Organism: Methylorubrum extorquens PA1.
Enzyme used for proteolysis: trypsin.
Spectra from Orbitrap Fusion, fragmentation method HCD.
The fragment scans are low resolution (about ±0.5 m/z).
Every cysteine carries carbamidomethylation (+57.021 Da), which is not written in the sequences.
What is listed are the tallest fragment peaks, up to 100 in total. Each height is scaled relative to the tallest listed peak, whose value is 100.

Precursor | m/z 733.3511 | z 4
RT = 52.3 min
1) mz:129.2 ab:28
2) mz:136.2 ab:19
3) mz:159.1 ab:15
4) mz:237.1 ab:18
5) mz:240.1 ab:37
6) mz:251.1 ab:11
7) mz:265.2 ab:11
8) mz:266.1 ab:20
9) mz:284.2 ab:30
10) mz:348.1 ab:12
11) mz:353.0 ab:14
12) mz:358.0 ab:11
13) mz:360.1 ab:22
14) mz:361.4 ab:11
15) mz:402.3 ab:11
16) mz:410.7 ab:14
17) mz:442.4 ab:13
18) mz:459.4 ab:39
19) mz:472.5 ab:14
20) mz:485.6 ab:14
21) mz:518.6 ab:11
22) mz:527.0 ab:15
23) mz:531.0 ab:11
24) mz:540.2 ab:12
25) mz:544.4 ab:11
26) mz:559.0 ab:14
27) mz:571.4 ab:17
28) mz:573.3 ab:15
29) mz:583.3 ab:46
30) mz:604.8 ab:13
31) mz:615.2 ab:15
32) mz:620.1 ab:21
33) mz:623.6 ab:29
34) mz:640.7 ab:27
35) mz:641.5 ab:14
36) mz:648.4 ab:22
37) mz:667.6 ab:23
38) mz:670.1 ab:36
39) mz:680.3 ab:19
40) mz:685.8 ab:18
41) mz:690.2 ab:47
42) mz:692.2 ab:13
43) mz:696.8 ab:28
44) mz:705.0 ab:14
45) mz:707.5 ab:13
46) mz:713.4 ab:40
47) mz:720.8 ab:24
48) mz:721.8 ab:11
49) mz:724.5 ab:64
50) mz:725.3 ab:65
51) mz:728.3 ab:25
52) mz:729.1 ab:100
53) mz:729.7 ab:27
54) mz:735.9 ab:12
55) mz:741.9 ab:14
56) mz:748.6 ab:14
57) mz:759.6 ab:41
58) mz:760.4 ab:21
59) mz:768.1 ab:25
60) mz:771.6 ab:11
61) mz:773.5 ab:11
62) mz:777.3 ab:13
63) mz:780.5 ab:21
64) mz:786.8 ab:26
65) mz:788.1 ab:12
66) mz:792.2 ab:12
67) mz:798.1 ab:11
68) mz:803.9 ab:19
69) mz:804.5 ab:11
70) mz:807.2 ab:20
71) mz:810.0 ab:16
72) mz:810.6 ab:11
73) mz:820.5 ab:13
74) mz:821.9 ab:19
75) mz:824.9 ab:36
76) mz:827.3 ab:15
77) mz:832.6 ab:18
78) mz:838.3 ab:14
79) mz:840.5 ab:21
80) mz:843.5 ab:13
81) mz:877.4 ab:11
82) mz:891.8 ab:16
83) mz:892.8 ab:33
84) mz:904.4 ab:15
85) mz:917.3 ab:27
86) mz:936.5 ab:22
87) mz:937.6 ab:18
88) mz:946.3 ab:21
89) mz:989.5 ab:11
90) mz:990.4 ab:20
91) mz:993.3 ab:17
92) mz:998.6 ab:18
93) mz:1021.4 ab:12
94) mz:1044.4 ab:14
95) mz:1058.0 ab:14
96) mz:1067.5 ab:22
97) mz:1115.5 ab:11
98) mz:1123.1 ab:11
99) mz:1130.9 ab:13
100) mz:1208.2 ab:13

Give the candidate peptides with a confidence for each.
QQLADELHYTGDKNDSASM[Oxidation]NIWLHK
Confidence in the match: almost certain

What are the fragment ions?
immonium Y (136.2), immonium W (159.1), b(2)-17 (240.1), y(2) (284.2), y(4) (583.3), prec-18^4+ (729.1), y(13)^2+ or b(7)-18 (780.5), y(6) (810.6), y(17)^2+ (998.6), y(8) (1044.4), y(9) (1115.5)

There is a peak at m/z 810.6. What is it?
The identity of the m/z 810.6 peak is y(6): the last 6 residues (NIWLHK), charge 1+.

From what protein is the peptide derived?
DUF3597 domain-containing protein (KEC54_25235, A0AAX3WFK1), residues 99 to 123; it is shared, with other genes numbering 1.

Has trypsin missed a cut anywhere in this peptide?
1 left uncut: after K13.

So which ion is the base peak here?
The ion observed at m/z 729.1 is prec-18^4+. It represents the whole peptide after loss of water.